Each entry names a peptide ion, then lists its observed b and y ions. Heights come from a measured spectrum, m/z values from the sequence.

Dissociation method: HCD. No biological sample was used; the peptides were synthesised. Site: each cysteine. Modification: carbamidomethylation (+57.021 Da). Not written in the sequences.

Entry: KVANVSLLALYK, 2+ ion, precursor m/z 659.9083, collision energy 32
147.1128 → 42.0 (y1); 228.1707 → 16.0 (b2); 299.2078 → 14.0 (b3); 310.1761 → 82.0 (y2); 413.2633 → 10.0 (b8++); 423.2602 → 28.0 (y3); 448.7818 → 6.0 (b9++); 494.2973 → 38.0 (y4); 512.3191 → 12.0 (b5); 599.3511 → 10.0 (b6)
607.3813 → 22.0 (y5); 712.4352 → 26.0 (b7); 720.4655 → 14.0 (y6); 807.4974 → 62.0 (y7); 825.5193 → 22.0 (b8); 896.5564 → 54.0 (b9); 906.5659 → 22.0 (y8); 1009.6404 → 32.0 (b10); 1020.6088 → 26.0 (y9); 1091.6459 → 100.0 (y10)
1172.7037 → 4.0 (b11); 1190.7144 → 28.0 (y11)

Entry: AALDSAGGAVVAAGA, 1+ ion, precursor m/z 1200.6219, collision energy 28
458.2245 → 8.0 (b5); 529.2617 → 15.0 (b6); 586.2831 → 7.0 (b7); 643.3046 → 23.0 (b8); 714.3417 → 98.0 (b9); 813.4101 → 100.0 (b10); 912.4785 → 54.0 (b11); 983.5156 → 26.0 (b12); 1054.5527 → 17.0 (b13); 1111.5742 → 7.0 (b14)

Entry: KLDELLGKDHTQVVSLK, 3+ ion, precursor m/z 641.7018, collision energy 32
147.1128 → 74.2 (y1); 242.1863 → 22.6 (b2); 260.1969 → 25.8 (y2); 347.2289 → 54.8 (y3); 357.2133 → 19.4 (b3); 446.2973 → 19.4 (y4); 456.2691 → 19.4 (y8++); 486.2558 → 3.2 (b4); 506.7873 → 6.5 (b9++); 513.7825 → 9.7 (y9++)
545.3657 → 9.7 (y5); 575.3168 → 16.1 (b10++); 577.8300 → 3.2 (y10++); 599.3399 → 25.8 (b5); 606.3408 → 32.2 (y11++); 625.8406 → 9.7 (b11++); 662.8828 → 35.5 (y12++); 673.4243 → 19.4 (y6); 712.4240 → 19.4 (b6); 719.4248 → 22.6 (y13++)
739.4041 → 22.6 (b13++); 769.4454 → 6.5 (b7); 774.4720 → 25.8 (y7); 783.9461 → 25.8 (y14++); 788.9383 → 12.9 (b14++); 832.4543 → 32.2 (b15++); 841.4596 → 100.0 (y15++); 888.9963 → 22.6 (b16++); 898.0016 → 64.5 (y16++); 911.5309 → 12.9 (y8)
1012.5673 → 6.5 (b9); 1026.5579 → 19.4 (y9); 1211.6743 → 16.1 (y11); 1324.7583 → 6.5 (y12)

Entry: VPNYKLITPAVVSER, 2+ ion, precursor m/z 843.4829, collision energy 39
175.1190 → 65.0 (y1); 197.1284 → 28.0 (b2); 304.1616 → 7.0 (y2); 311.1714 → 36.0 (b3); 391.1936 → 12.0 (y3); 474.2347 → 11.0 (b4); 490.2620 → 10.0 (y4); 589.3304 → 7.0 (y5); 602.3297 → 8.0 (b5); 660.3675 → 5.0 (y6)
715.4138 → 11.0 (b6); 757.4203 → 83.0 (y7); 828.4978 → 2.0 (b7); 858.4680 → 66.0 (y8); 929.5455 → 2.0 (b8); 971.5520 → 94.0 (y9); 1084.6361 → 100.0 (y10); 1196.7037 → 1.0 (b11); 1212.7311 → 43.0 (y11); 1375.7944 → 13.0 (y12)
1489.8373 → 15.0 (y13)

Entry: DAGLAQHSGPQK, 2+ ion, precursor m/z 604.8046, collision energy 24
147.1128 → 21.0 (y1); 187.0713 → 13.0 (b2); 244.0928 → 57.0 (b3); 357.1768 → 36.0 (b4); 372.2242 → 13.0 (y3); 391.2012 → 2.0 (y7++); 426.7198 → 26.0 (y8++); 428.2140 → 25.0 (b5); 429.2456 → 21.0 (y4); 483.2618 → 25.0 (y9++)
511.7725 → 93.0 (y10++); 516.2776 → 31.0 (y5); 531.7518 → 4.0 (b11++); 547.2911 → 80.0 (y11++); 556.2725 → 9.0 (b6); 653.3365 → 46.0 (y6); 693.3315 → 20.0 (b7); 780.3635 → 14.0 (b8); 781.3951 → 44.0 (y7); 837.3849 → 14.0 (b9)
852.4323 → 100.0 (y8); 934.4377 → 3.0 (b10); 965.5163 → 5.0 (y9); 1022.5378 → 15.0 (y10); 1062.4963 → 33.0 (b11)

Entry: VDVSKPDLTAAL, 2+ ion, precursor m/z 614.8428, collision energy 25
132.1019 → 36.9 (y1); 203.1390 → 100.0 (y2); 215.1026 → 51.2 (b2); 274.1761 → 14.3 (y3); 314.1711 → 20.2 (b3); 375.2238 → 7.1 (y4); 401.2031 → 14.3 (b4); 427.7346 → 2.4 (b8++); 478.2584 → 39.3 (b9++); 507.7951 → 4.8 (y10++)
513.7769 → 69.0 (b10++); 529.2980 → 16.7 (b5); 549.2955 → 39.3 (b11++); 626.3508 → 7.1 (b6); 700.3876 → 11.9 (y7); 828.4825 → 4.8 (y8); 854.4618 → 13.1 (b8); 915.5146 → 21.4 (y9); 955.5095 → 27.4 (b9); 1014.5830 → 19.0 (y10)
1026.5466 → 60.7 (b10); 1097.5837 → 26.2 (b11); 1129.6100 → 8.3 (y11)